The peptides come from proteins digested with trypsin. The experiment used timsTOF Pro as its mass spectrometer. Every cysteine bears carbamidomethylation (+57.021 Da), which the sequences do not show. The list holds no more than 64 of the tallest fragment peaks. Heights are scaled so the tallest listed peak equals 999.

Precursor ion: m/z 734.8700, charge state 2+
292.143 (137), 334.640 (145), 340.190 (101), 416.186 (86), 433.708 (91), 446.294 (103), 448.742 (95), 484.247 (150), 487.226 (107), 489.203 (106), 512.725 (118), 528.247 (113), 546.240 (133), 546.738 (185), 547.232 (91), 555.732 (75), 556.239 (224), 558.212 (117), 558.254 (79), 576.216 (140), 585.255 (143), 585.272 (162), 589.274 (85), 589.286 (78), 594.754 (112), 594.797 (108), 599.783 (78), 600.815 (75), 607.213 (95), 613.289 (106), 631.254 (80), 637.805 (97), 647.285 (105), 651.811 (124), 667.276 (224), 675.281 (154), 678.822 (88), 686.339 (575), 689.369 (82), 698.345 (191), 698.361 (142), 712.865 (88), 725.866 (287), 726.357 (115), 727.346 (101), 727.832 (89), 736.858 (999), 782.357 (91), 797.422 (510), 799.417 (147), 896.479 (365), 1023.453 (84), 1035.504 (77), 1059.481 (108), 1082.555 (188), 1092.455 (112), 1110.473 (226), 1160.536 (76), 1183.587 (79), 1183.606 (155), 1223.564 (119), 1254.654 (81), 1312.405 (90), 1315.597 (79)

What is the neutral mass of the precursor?
Neutral mass: 1467.725 Da; formula: (m/z − 1.00728) × 2.

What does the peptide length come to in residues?
Residue count: 13.

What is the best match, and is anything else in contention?
  PPGHYDINESLVK (99%)

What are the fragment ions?
y4 at 446.294, y6 at 689.369, y11++ at 637.805, y12++ at 686.339, b6 at 667.276, b9 at 1023.453, b10 at 1110.473, b10++ at 555.732, b11 at 1223.564, b10-H2O at 1092.455, b10-H2O++ at 546.738, b10-NH3++ at 547.232, parent-H2O++ at 725.866, parent-NH3++ at 726.357

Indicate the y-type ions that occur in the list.
y4, y6, y11 and y12.

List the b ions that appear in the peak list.
b6, b9, b10 and b11.

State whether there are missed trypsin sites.
None were missed.